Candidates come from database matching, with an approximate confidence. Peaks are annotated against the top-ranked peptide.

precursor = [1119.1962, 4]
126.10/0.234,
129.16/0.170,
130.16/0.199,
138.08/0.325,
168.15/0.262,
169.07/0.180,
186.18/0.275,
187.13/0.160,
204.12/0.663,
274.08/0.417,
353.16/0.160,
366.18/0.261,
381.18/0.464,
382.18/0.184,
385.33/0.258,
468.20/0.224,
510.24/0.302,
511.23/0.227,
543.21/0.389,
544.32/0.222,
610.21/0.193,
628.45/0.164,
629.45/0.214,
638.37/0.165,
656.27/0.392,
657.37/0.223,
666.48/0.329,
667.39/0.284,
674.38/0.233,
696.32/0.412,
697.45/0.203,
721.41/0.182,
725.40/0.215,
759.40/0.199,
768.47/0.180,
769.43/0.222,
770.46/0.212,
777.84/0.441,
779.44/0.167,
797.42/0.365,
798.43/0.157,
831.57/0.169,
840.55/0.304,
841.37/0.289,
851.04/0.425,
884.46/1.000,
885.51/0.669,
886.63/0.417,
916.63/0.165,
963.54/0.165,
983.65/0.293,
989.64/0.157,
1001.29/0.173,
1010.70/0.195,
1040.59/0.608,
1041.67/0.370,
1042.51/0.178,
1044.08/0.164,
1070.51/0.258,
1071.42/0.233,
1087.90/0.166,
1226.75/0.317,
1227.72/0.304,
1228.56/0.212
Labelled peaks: none made
Best candidate: unknown

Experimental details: Species sampled: Homo sapiens. Sample conditions: material: fresh frozen brain tissue; clinical group: normal brain. Source instrument: Orbitrap Fusion Lumos. Expect fragment mass errors of up to 0.5 m/z.